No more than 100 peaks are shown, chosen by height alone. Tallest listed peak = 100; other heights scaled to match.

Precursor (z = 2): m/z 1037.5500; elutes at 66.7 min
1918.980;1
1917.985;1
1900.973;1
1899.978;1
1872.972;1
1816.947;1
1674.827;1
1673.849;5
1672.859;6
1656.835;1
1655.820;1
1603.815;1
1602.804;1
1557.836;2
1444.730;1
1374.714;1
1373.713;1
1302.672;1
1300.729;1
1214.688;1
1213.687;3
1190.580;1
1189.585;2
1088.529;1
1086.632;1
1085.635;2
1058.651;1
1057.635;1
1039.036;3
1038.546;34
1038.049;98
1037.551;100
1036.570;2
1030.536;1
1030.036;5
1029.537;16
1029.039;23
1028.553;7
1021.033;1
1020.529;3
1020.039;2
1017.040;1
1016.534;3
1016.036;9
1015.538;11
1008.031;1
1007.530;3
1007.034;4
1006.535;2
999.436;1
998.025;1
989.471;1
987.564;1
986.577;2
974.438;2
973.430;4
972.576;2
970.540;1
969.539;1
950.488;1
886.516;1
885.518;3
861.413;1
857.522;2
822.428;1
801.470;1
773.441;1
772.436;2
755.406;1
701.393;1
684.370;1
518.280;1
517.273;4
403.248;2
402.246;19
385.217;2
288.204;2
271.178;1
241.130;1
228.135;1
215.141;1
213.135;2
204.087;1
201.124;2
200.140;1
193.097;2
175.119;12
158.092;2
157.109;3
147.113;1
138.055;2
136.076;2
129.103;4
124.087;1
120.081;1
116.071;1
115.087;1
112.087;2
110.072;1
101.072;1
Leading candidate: RTLTGTAALTVQSQEDNLR - confident
Modifications: none; Molecular formula: C85H148N28O32; Precursor mass error: +1.9 ppm; Protein: Leukotriene A-4 hydrolase (LTA4H, P09960); Residues: 33-51; Taxon: Homo sapiens; Order not shown by the fragments: L3-T4, G5-T6, Q14-E15
Ion assignments: imm Q (101.072); imm R-17 (112.087); y(1)-18 (157.109); y(1)-17 (158.092); y(1) (175.119); int(VQ-28) (200.140); int(TV) (201.124); int(TL) (215.141); int(VQ) (228.135); b(2)-17 (241.130); y(2)-17 (271.178); y(2) (288.204); y(3)-17 (385.217); y(3) (402.246); y(3) M+1 (403.248); y(4) (517.273); y(4) M+1 (518.280); b(7)-17 (684.370); b(7) (701.393); b(8)-17 (755.406); b(8) (772.436); b(8) M+1 (773.441); a(9) (857.522); y(7) (861.413); b(9) (885.518); b(9) M+1 (886.516); b(18)^2+ (950.488); b(10)-17 (969.539); b(10)-17 M+1 (970.540); b(10) (986.577); y(8) (989.471); prec-18^2+ (1028.553); prec-17^2+ (1029.039); prec-17^2+ M+1 (1029.537); prec-17^2+ M+2 (1030.036); prec-17^2+ M+3 (1030.536); prec^2+ (1037.551); prec^2+ M+1 (1038.049); prec^2+ M+2 (1038.546); a(11) (1057.635); b(11) (1085.635); b(11) M+1 (1086.632); y(9) (1088.529); y(10) (1189.585); y(10) M+1 (1190.580); b(12) (1213.687); b(12) M+1 (1214.688); b(13) (1300.729); y(11) (1302.672); y(12) (1373.713); y(12) M+1 (1374.714); y(13) (1444.730); b(15) (1557.836); y(15) (1602.804); y(15) M+1 (1603.815); b(16)-17 (1655.820); b(16)-17 M+1 (1656.835); b(16) (1672.859); b(16) M+1 (1673.849); y(17) (1816.947); b(18) (1899.978); b(18) M+1 (1900.973); y(18) (1917.985); y(18) M+1 (1918.980)

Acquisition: The material is from Homo sapiens. Experimental condition: material: peripheral blood mononuclear cells; treatment: inflammatory stimulation plus dexamethasone; extract: cytoplasmic proteins. The protease here was trypsin. The fragmentation method was HCD.